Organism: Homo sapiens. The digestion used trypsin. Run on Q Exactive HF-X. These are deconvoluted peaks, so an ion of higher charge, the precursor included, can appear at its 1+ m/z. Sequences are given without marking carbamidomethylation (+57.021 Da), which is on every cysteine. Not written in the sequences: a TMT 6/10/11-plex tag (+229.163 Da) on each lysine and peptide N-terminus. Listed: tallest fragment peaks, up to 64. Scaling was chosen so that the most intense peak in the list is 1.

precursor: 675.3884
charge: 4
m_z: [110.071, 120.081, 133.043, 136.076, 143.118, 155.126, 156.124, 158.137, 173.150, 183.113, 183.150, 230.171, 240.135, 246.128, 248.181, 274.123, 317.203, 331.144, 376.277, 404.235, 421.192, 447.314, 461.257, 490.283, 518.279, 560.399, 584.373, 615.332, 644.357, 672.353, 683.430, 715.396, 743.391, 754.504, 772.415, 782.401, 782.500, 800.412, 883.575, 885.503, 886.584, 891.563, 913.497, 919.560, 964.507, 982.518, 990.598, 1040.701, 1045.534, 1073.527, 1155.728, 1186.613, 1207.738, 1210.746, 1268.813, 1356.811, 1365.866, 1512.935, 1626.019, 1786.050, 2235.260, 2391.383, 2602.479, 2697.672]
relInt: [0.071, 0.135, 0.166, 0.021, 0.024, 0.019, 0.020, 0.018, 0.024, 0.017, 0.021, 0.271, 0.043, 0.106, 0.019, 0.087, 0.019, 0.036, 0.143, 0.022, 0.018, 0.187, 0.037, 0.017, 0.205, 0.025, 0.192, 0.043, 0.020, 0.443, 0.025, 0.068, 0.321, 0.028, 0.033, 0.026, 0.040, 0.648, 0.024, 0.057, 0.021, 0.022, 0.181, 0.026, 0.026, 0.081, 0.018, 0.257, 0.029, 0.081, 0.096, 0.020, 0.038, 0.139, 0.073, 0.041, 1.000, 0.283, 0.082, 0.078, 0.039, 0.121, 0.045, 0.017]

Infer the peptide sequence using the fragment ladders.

The precursor is at m/z 675.3884, its charge is 4+, and its neutral mass is 2697.524 Da.

y fragments, read from the C-terminus, starting with one water and one proton (19.018):
y1 376.277: +357.259 = K(+229.16)
y2 447.314: +71.037 = A
y3 584.373: +137.059 = H
y5 1040.701: +456.328 = a gap that fits K(+229.16) + V (order open)
y6 1155.728: +115.027 = D
y7 1268.813: +113.085 = L/I
y8 1365.866: +97.053 = P
y9 1512.935: +147.069 = F
y10 1626.019: +113.084 = L/I
y11 1786.050: +160.031 = C(+57.02)
MH+ minus the last y ion: 912.48 = a stretch that the mass alone does not identify

b ladder, starting at 1.007 for a proton, read from the N-terminus:
b1 317.203: +316.196 = S with the terminal +229.16
b2 404.235: +87.032 = S
b3 461.257: +57.022 = G
b4 518.279: +57.022 = G
b5 615.332: +97.053 = P
b6 672.353: +57.021 = G
b7 743.391: +71.038 = A
b8 800.412: +57.021 = G
b9 913.497: +113.085 = L/I
b10 1073.527: +160.030 = C(+57.02)
b11 1186.613: +113.086 = L/I

That gives SSGGPGAGLCLFPLD[gap 456.328]HAK; these steps do not settle the rest. L = Leu or Ile.

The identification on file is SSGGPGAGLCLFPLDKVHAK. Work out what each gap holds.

456.328 Da is K[TMT6plex]V, whose residues add up to 456.326.
Its calculated mass is 2697.524 Da, and the precursor gives 2697.524.

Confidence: secure, 99%
Peak assignments: y8 1365.866, b8 800.412, b6 672.353, b7 743.391, y9 1512.935, intact tag 230.171, y5 1040.701, b4 518.279, y3 584.373, y2 447.314, b9 913.497, C(cam) immonium 133.043, y1 376.277, F immonium 120.081, int(LC-CO) 246.128, y6 1155.728, int(LC) 274.123, y10 1626.019, b10 1073.527, y11 1786.050, y7 1268.813, H immonium 110.071, a7 715.396, a9 885.503, b5 615.332, int(PLDKV) 782.500, b3 461.257, int(GLC) 331.144, a8 772.415, a10 1045.534, int(PLDKVH) 919.560, b8-H2O 782.401, int(PLDK) 683.430, b2 404.235, b11 1186.613, a6 644.357, b1 317.203, int(CLF) 421.192, a4 490.283